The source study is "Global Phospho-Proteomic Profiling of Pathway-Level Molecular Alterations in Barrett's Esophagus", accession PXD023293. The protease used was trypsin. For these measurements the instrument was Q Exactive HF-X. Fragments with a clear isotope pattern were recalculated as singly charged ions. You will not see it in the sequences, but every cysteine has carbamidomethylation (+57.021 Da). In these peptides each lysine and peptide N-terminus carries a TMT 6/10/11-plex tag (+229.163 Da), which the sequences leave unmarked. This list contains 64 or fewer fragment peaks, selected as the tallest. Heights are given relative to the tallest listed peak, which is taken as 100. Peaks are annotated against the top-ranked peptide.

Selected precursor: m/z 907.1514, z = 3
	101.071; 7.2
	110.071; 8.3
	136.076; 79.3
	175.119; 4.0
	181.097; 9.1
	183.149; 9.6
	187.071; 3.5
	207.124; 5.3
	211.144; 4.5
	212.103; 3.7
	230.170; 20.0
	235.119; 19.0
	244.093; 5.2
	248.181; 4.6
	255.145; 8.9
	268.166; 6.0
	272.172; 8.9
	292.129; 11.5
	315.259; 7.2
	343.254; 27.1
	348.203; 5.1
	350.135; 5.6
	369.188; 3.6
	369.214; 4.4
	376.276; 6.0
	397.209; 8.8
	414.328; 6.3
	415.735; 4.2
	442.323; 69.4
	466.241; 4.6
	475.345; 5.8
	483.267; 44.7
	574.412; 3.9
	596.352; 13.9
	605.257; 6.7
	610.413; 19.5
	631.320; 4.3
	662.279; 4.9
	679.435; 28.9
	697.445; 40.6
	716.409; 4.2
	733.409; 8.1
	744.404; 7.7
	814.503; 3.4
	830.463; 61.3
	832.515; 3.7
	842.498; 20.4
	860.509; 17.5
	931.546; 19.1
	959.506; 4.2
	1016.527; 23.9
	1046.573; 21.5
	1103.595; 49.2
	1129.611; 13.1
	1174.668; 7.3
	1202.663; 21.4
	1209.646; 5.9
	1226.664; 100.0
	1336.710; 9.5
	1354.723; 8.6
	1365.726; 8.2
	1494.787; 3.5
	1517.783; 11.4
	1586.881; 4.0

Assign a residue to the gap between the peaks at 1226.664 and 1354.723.
The residue matching the gap of 128.059 is glutamine (Q), residue mass 128.059.

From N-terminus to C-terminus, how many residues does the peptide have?
23 residues.

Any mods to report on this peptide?
No, nothing to report.

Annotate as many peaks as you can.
{"y1 +R": 175.119, "y2 +P": 272.172, "y4 +PN": 483.267, "y5 +L": 596.352, "y6 +H": 733.409, "y7 +P": 830.463, "y7 2+": 415.735, "y8 +E": 959.506, "y9 +G": 1016.527, "y10 +L": 1129.611, "y11 +P": 1226.664, "y12 +Q": 1354.723, "y13 +Y": 1517.783, "b1 +L": 343.254, "b2 +V": 442.323, "b4 +PA": 610.413, "b5 +S": 697.445, "b6 +Y": 860.509, "b7 +A": 931.546, "b8 +D": 1046.573, "b9 +G": 1103.595, "b10 +V": 1202.663, "b11 +Y": 1365.726, "y2-NH3": 255.145, "y3-NH3": 369.188, "y4-NH3": 466.241, "y11-NH3": 1209.646, "y12-H2O": 1336.710, "b5-H2O": 679.435, "b6-H2O": 842.498, "a1": 315.259, "a2": 414.328, "a6": 832.515, "a10": 1174.668, "PL-CO internal": 183.149, "AD internal": 187.071, "PH-CO internal": 207.124, "PL internal": 211.144, "PN internal": 212.103, "PH internal": 235.119, "ADG internal": 244.093, "VPA internal": 268.166, "YQ internal": 292.129, "PHL internal": 348.203, "YAD internal": 350.135, "PLGE internal": 397.209, "PASYAD internal": 605.257, "PLGEPH internal": 631.320, "imm. Q": 101.071, "imm. H": 110.071, "imm. Y": 136.076, "whole tag": 230.170}

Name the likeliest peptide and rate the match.
LVPASYADGVYQPLGEPHLPNPR
Probability: 0.99

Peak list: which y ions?
y1, y2, y4, y5, y6, y7, y8, y9, y10, y11, y12 and y13.

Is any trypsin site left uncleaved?
No missed sites.

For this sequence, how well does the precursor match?
The mass error is -0.3 ppm, as the calculated m/z is 907.1517.

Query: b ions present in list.
b1, b2, b4, b5, b6, b7, b8, b9, b10 and b11.